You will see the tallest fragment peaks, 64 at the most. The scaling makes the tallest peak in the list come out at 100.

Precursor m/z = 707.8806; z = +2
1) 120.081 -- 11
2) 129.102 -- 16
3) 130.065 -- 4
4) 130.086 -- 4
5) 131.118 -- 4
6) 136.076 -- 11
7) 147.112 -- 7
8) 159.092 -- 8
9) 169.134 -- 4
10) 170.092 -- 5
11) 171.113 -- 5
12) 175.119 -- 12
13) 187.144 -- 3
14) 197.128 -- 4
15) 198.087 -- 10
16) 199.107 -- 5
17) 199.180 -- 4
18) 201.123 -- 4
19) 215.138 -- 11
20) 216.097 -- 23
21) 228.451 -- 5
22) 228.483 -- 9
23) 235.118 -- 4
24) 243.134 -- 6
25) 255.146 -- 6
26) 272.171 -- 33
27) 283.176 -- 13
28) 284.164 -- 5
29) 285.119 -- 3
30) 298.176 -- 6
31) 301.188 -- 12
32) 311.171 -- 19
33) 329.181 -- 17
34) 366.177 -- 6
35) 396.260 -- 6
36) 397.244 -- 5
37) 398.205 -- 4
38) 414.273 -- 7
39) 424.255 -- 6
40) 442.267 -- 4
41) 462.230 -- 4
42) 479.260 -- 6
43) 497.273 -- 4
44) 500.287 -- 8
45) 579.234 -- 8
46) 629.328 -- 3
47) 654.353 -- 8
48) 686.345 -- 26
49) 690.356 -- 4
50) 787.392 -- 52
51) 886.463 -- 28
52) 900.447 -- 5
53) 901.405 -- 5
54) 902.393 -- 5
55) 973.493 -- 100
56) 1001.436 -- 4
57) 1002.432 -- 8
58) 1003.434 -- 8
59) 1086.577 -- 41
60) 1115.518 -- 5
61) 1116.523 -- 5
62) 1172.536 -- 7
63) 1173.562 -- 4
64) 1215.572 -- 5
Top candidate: GGTLLSVTGEVEPR 99%
Modified residues: none; Formula: C60H103N17O22; Monoisotopic mass: 1413.7464 Da; Error: +0.2 ppm; Explained intensity: 63%; Backbone bonds with an ion: 10 of 13; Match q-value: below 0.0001; Order not shown by the fragments: G1-T3, V11-E12
Marked peaks:
y1: 175.119
int. TL-CO: 187.144
int. TL-H2O: 197.128
b3-H2O: 198.087
int. LS: 201.123
int. TL: 215.138
b3: 216.097
y2-NH3: 255.146
y2: 272.171
a4: 301.188
b4-H2O: 311.171
b4: 329.181
a5: 414.273
b5-H2O: 424.255
b5: 442.267
y4: 500.287
y5: 629.328
y6: 686.345
y7: 787.392
y8: 886.463
y9: 973.493
y10: 1086.577

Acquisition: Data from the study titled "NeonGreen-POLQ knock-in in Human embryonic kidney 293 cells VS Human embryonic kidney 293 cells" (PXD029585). The sample was prepared from Homo sapiens. The sample: strain: HEK-293T; material: nuclear extract; extract: mNeonGreen-Trap immunoprecipitation. Protease: trypsin. Precursors were fragmented using HCD; instrument: Orbitrap Exploris 480.